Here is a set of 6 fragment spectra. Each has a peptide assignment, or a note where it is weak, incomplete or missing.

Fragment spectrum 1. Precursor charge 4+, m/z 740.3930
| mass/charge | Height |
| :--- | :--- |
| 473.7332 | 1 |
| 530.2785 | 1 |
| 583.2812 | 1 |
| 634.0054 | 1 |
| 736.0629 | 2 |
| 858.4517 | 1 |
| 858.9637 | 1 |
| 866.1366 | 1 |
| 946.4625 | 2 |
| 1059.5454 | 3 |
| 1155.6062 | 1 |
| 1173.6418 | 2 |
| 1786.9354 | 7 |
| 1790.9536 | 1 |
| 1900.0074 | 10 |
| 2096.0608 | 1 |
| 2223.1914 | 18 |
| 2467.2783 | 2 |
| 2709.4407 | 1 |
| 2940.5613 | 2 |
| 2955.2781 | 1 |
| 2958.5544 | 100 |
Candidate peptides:
* YSLKPNDQILAEDKHK(+86.04)ELFDELVK (20%)
* YSLKPNDQILAEDK(+86.04)HKELFDELVK (15%)
Assignments for the first candidate:
y13++: 858.45
y14: 1786.94
y15: 1900.01
y15+++: 634.01
y20: 2467.28
b8: 946.46
b8++: 473.73
b9: 1059.55
b9++: 530.28
b17: 2096.06
b10-NH3: 1155.61
precursor: 2958.55

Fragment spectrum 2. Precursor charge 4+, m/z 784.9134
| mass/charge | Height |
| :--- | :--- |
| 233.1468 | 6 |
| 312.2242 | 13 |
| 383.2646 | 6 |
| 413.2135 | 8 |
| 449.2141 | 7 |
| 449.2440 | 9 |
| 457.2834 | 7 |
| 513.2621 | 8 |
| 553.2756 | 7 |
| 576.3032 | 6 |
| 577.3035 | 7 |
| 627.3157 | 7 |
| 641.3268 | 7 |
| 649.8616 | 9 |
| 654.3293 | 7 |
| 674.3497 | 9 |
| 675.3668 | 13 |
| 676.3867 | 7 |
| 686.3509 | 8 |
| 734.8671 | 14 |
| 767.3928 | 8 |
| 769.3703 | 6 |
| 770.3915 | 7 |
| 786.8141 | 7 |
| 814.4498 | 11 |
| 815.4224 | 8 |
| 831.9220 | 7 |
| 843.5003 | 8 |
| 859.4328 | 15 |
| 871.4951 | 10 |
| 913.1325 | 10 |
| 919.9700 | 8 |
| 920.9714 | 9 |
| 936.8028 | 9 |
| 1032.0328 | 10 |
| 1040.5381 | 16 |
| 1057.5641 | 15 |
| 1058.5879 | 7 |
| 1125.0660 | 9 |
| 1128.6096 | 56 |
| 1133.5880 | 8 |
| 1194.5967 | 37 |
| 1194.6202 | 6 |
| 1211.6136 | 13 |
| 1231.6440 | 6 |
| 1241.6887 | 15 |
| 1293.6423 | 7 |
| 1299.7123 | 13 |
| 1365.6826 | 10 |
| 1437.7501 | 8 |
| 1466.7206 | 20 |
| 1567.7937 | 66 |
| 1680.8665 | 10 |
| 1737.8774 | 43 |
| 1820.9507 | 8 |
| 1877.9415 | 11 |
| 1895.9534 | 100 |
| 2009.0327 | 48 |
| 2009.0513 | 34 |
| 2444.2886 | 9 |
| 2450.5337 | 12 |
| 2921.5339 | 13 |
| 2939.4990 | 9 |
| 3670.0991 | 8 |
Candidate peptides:
* VVLAYEPVWAIGTGK(+86.04)TATPQQAQEVHEK (85%)
Assignments:
y3: 413.21
y5: 641.33
y6: 769.37
y12: 1365.68
y13: 1466.72
y14: 1680.87
y15: 1737.88
y16++: 919.97
y17: 1895.95
y18: 2009.03
y19++: 1040.54
y20++: 1133.59
y22++: 1231.64
b3: 312.22
b4: 383.26
b6: 675.37
b8: 871.50
b9: 1057.56
b10: 1128.61
b11: 1241.69
y12-H2O++: 674.35
y14-H2O++: 831.92
y17-H2O: 1877.94
y19-NH3++: 1032.03
y20-NH3++: 1125.07
y22-H2O: 2444.29
a8: 843.50
internal-PQQAQ: 553.28

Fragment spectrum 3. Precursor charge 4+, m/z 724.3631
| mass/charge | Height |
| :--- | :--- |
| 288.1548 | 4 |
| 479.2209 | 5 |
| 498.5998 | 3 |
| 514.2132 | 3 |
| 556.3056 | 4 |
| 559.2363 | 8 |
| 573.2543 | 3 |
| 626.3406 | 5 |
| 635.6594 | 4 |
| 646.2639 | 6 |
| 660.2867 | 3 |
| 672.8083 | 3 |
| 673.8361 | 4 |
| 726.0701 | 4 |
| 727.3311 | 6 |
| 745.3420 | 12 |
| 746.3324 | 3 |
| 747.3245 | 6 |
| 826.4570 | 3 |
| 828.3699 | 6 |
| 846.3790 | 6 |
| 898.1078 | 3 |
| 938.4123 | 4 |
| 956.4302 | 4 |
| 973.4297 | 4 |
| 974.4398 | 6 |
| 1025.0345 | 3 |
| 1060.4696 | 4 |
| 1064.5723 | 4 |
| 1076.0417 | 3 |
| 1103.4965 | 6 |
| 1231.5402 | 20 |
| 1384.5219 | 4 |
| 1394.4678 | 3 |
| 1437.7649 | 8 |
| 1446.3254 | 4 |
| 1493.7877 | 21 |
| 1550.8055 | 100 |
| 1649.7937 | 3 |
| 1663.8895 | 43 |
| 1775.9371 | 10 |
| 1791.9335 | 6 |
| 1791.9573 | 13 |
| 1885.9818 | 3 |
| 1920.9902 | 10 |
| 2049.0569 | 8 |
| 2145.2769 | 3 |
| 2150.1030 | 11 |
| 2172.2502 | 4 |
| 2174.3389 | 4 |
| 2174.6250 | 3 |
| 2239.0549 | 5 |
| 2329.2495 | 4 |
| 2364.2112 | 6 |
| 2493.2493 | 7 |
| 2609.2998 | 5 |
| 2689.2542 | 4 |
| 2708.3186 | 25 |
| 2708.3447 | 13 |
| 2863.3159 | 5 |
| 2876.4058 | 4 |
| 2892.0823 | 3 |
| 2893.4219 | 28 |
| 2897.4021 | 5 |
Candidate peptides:
* SVTNEDVTQEQLGGAK(+72.02)THTTVSGVAHR (85%)
Assignments:
y6: 626.34
y8: 826.46
y10: 1064.57
y14: 1493.79
y14+++: 498.60
y15: 1550.81
y16: 1663.89
y17: 1791.96
y18: 1920.99
y19: 2049.06
y19++: 1025.03
y20: 2150.10
y22: 2364.21
y23: 2493.25
y25: 2708.32
b3: 288.15
b6: 646.26
b7: 745.34
b8: 846.38
b9: 974.44
b10: 1103.50
b11: 1231.54
b5-NH3: 514.21
b7-H2O: 727.33
b8-H2O: 828.37
b9-H2O: 956.43

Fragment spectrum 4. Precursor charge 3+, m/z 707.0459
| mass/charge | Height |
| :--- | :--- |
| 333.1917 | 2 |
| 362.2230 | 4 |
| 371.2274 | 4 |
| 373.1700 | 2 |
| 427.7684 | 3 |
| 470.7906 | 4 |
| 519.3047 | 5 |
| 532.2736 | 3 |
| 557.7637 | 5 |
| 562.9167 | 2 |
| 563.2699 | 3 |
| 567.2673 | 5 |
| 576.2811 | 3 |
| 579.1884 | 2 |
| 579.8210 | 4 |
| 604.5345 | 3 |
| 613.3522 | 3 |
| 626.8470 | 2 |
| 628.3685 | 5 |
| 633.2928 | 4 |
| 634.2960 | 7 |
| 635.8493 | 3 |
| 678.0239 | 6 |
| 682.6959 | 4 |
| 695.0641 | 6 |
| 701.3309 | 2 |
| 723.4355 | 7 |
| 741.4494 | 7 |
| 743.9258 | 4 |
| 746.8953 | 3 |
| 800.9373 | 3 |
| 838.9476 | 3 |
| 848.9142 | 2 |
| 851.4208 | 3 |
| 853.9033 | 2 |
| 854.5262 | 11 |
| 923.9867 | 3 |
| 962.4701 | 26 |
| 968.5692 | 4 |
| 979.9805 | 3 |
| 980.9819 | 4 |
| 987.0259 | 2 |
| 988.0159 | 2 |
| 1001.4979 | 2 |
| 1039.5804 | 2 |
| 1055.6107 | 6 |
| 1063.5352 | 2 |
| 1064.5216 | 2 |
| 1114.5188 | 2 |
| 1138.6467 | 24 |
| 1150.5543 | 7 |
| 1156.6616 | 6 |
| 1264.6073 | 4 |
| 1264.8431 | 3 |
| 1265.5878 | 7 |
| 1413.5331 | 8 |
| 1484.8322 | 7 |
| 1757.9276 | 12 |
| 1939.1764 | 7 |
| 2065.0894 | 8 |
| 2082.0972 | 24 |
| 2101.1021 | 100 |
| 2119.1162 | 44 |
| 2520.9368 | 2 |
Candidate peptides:
* KGDILTLLNSTNK(+86.04)DWWK selected as M+1 (90%)
Assignments:
y2: 333.19
y4: 634.30
y6: 962.47
y7: 1063.54
y7++: 532.27
y8: 1150.55
y9: 1264.61
b6: 628.37
b7: 741.45
b7++: 371.23
b8: 854.53
b8++: 427.77
b9: 968.57
b10: 1055.61
b11: 1156.66
b12++: 635.85
b13: 1484.83
y8-NH3++: 567.27
b7-H2O: 723.44
b7-H2O++: 362.22
b10-H2O++: 519.30
b11-H2O: 1138.65
b12-H2O++: 626.85

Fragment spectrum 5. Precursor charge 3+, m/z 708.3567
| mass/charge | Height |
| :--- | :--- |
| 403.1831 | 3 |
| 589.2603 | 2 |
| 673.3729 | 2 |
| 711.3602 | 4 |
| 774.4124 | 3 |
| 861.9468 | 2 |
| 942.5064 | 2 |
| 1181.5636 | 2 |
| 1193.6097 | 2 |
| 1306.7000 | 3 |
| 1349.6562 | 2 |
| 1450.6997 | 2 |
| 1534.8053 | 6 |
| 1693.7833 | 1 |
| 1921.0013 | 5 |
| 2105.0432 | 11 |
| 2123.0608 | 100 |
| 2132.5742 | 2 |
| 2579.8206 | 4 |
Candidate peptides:
* SDK(+72.02)WIDIHNPATNEVVGR (85%)
Assignments:
y6: 673.37
y7: 774.41
y9: 942.51
y11: 1193.61
y12: 1306.70
y13++: 711.36
y14: 1534.81
y16: 1921.00
b3: 403.18
b4: 589.26
b9: 1181.56
b11: 1349.66
b12: 1450.70
b14: 1693.78
precursor: 2123.06

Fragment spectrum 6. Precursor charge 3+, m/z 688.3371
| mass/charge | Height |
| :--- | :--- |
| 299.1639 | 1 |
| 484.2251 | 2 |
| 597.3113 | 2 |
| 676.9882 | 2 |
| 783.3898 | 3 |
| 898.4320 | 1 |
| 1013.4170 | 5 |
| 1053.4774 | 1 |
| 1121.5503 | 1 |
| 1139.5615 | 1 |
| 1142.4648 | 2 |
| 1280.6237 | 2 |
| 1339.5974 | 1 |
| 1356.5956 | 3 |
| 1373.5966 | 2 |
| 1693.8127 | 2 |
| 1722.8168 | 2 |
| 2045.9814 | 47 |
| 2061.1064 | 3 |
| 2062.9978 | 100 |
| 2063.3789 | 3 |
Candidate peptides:
* QK(+86.04)LHTDDELNWLDHGR (35%)
Assignments:
y4: 484.23
y5: 597.31
y5++: 299.16
y6: 783.39
y9: 1139.56
b8: 1053.48
b10: 1280.62
y9-H2O: 1121.55
precursor: 2063.00

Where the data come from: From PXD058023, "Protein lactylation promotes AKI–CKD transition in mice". The sample was taken from Mus musculus. Peptides were produced with trypsin as the protease. Mass spectrometer used: timsTOF Pro. Fragment peaks have been charge-reduced to 1+ wherever their charge could be determined.